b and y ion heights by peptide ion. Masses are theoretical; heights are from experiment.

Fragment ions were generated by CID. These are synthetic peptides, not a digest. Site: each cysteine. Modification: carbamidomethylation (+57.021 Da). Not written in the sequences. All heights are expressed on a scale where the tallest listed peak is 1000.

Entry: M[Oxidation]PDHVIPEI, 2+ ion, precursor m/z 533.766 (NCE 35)
  245.095: 7 (b2+)
  249.094: 1 (b4++)
  261.145: 11 (y2+)
  354.208: 1 (y6++)
  355.171: 1 (b6++)
  358.197: 888 (y3+)
  360.122: 11 (b3+)
  403.697: 21 (b7++)
  411.721: 20 (y7++)
  460.248: 4 (y8++)
  468.218: 138 (b8++)
  471.281: 15 (y4+)
  497.181: 3 (b4+)
  570.350: 1 (y5+)
  596.250: 15 (b5+)
  707.409: 2 (y6+)
  709.334: 1000 (b6+)
  806.387: 15 (b7+)
  822.436: 8 (y7+)
  919.488: 2 (y8+)
  935.429: 47 (b8+)

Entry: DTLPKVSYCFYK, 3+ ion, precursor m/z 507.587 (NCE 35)
  147.113: 2 (y1+)
  217.082: 103 (b2+)
  229.126: 2 (y3++)
  278.160: 1 (b5++)
  309.141: 11 (y4++)
  310.176: 6 (y2+)
  330.166: 30 (b3+)
  371.211: 6 (b7++)
  390.673: 18 (y5++)
  427.219: 2 (b4+)
  434.189: 26 (y6++)
  452.742: 11 (b8++)
  457.245: 21 (y3+)
  483.723: 7 (y7++)
  532.758: 4 (b9++)
  547.771: 21 (y8++)
  555.314: 4 (b5+)
  596.297: 1000 (y9++)
  606.292: 4 (b10++)
  617.275: 47 (y4+)
  652.839: 548 (y10++)
  687.824: 4 (b11++)
  703.363: 10 (y11++)
  741.414: 9 (b7+)
  780.339: 18 (y5+)
  867.371: 14 (y6+)
  904.477: 3 (b8+)
  966.439: 6 (y7+)
  1064.508: 1 (b9+)
  1211.577: 1 (b10+)

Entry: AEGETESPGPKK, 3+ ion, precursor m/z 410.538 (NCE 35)
  138.108: 5 (y2++)
  147.113: 6 (y1+)
  201.087: 203 (b2+)
  215.145: 4 (y4++)
  258.108: 7 (b3+)
  263.671: 25 (y5++)
  275.208: 3 (y2+)
  307.187: 50 (y6++)
  372.261: 26 (y3+)
  387.151: 47 (b4+)
  422.232: 74 (y8++)
  429.282: 40 (y4+)
  486.753: 39 (y9++)
  488.199: 22 (b5+)
  515.264: 1000 (y10++)
  526.335: 56 (y5+)
  542.251: 42 (b11++)
  579.786: 112 (y11++)
  613.367: 16 (y6+)
  617.241: 10 (b6+)
  704.273: 3 (b7+)
  742.409: 5 (y7+)
  843.457: 2 (y8+)
  955.400: 1 (b10+)